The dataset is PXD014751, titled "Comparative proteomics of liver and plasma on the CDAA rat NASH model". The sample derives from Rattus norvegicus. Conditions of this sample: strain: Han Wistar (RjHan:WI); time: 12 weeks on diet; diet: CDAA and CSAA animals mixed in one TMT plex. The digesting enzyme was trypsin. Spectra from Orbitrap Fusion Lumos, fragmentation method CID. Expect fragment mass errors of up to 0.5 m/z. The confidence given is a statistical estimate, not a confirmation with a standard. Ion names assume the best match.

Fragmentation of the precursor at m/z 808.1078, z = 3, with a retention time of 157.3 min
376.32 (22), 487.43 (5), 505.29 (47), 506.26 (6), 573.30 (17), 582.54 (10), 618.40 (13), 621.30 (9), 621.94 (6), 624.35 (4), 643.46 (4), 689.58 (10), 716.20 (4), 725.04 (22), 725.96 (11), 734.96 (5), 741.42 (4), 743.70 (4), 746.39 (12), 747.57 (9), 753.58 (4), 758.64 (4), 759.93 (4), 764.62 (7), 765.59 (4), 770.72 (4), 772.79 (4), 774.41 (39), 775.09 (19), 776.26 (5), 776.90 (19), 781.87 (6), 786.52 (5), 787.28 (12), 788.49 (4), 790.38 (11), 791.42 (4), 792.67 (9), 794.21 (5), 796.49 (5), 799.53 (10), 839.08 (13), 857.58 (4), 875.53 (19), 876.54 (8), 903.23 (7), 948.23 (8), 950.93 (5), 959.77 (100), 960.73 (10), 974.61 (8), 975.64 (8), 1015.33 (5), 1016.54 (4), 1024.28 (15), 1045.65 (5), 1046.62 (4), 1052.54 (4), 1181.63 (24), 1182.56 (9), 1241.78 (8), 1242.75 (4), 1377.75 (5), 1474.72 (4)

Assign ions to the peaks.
{"376.32": "y1", "505.29": "y2", "618.40": "y3", "746.39": "y4", "875.53": "y5", "974.61": "y6", "1045.65": "y7", "1241.78": "y9", "621.30": "y9 2+", "573.30": "b3", "1052.54": "b8", "1181.63": "b9", "1377.75": "b11", "689.58": "b11 2+", "725.04": "b12 2+", "774.41": "b13 2+", "839.08": "b14 2+", "959.77": "b16 2+", "1024.28": "b17 2+", "857.58": "y5-H2O", "582.54": "b9-H2O 2+", "506.26": "y2 13C", "876.54": "y5 13C", "1046.62": "y7 13C", "1182.56": "b9 13C", "1242.75": "y9 13C"}

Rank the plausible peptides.
1. [TMT6plex]-VEDPPPSTEPVAVEQLEK[TMT6plex] (99%)

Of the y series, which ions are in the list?
y1, y2, y3, y4, y5, y6, y7 and y9.

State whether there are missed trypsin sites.
No missed sites.